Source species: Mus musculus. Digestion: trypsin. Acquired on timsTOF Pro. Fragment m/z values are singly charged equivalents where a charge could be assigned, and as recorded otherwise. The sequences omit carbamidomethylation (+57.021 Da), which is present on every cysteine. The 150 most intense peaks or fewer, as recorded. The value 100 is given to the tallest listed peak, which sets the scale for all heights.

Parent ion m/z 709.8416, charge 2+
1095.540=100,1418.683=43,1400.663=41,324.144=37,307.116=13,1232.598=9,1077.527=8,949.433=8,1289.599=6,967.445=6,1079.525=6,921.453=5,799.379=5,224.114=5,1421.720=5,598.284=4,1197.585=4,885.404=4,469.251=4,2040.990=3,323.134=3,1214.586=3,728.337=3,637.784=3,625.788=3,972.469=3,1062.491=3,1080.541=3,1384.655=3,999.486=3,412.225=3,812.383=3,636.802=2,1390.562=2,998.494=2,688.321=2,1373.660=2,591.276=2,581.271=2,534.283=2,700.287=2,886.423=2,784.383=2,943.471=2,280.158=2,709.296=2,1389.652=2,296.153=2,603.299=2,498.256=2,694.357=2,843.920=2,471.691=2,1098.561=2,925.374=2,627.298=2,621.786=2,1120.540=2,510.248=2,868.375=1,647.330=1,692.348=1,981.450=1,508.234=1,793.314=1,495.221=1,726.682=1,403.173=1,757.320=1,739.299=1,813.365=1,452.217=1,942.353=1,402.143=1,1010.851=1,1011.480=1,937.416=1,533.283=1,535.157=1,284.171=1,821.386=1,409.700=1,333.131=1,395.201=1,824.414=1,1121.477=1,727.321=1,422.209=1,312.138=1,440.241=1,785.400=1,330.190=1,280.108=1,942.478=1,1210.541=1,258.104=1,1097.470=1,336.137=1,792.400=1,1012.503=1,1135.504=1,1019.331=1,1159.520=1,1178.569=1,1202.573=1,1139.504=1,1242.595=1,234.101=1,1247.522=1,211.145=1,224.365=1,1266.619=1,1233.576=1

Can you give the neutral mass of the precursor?
The value is 1417.669 Da, the product of (m/z − 1.00728) and 2.

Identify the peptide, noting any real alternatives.
WHPLSAEEGQHK
Est. probability: 99%
Other possibilities: n/a

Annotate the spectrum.
internal PL: 211.145
y2+: 284.171
a2+: 296.153
b2+: 324.144
y3-NH3+: 395.201
y3+: 412.225
y4-NH3+: 452.217
y4+: 469.251
b9-H2O++: 495.221
internal PLSAE: 498.256
b4+: 534.283
y5-NH3+: 581.271
y5+: 598.284
b5-H2O+: 603.299
internal PLSAEE: 627.298
b6+: 692.348
b7+: 821.386
y8-NH3+: 868.375
y8+: 885.404
y9-NH3+: 981.450
y9+: 998.494
y10-H2O+: 1077.527
y10+: 1095.540
b10+: 1135.504
y11-H2O+: 1214.586
y11+: 1232.598
precursor+: 1418.683

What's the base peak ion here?
m/z 1095.540 is assigned as y10+, that is, the last 10 residues (PLSAEEGQHK), charge 1+.

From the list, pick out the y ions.
y2, y3, y4, y5, y8, y9, y10 and y11.

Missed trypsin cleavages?
No.